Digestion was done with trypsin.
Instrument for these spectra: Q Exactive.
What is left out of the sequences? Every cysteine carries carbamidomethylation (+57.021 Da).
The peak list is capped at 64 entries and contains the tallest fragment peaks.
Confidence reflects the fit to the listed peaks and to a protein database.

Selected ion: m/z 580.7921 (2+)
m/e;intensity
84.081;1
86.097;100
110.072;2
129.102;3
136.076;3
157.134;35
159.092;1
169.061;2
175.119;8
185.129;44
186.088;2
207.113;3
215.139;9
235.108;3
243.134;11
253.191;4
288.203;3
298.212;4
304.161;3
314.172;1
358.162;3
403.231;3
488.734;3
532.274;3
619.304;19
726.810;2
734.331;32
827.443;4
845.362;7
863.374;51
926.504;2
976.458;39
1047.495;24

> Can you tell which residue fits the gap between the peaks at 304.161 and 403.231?
Gap: 99.070 | Match: valine (V) | Residue mass: 99.068

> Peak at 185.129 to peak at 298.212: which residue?
It works out to 113.083, which fits leucine or isoleucine (L/I) (residue mass 113.084).

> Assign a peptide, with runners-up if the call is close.
IAIEDSEVER
How sure: very strong
Could also be: none close

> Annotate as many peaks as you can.
- y1, 175.119
- y2, 304.161
- y3, 403.231
- y4, 532.274
- y5, 619.304
- y6, 734.331
- y7, 863.374
- y8, 976.458
- y8^2, 488.734
- y9, 1047.495
- b2, 185.129
- b3, 298.212
- y7-18, 845.362
- a2, 157.134
- int(IE-28), 215.139
- int(IE), 243.134
- int(AIE), 314.172
- int(IED), 358.162
- Imm-L/I, 86.097

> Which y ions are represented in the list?
y1, y2, y3, y4, y5, y6, y7, y8 and y9.

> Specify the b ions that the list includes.
b2 and b3.

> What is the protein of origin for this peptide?
Aspartyl/glutamyl-tRNA(Asn/Gln) amidotransferase subunit C (gatC, A0A3G8M5A7, Methylocystis rosea), residues 17 to 26.